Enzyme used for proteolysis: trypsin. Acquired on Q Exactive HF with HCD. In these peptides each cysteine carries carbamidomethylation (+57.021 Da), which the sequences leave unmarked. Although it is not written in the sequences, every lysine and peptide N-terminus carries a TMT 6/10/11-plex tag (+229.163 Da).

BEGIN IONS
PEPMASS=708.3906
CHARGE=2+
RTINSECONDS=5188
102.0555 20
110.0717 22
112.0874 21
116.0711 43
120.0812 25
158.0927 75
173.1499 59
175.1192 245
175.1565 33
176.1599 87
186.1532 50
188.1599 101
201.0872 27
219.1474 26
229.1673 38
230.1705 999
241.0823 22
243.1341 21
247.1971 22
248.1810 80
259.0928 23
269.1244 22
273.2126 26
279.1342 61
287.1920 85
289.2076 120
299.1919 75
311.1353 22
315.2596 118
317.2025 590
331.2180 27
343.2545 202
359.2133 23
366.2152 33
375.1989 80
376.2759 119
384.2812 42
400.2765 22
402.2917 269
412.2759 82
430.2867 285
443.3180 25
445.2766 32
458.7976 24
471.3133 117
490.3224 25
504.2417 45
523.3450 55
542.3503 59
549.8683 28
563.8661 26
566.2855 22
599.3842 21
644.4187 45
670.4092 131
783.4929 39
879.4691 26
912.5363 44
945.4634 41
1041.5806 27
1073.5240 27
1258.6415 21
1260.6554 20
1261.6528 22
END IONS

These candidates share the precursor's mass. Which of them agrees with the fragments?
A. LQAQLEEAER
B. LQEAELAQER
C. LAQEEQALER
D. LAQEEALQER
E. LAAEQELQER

A, namely LQAQLEEAER.

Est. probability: 99%
Annotation: 102.0555 imm(E) | 112.0874 imm(R-NH3) | 158.0927 y1-NH3 | 175.1192 y1 | 230.1705 tag ion | 315.2596 a1 | 343.2545 b1 | 375.1989 y3 | 443.3180 a2 | 471.3133 b2 | 504.2417 y4 | 542.3503 b3 | 670.4092 b4 | 783.4929 b5 | 912.5363 b6 | 945.4634 y8 | 1041.5806 b7 | 1073.5240 y9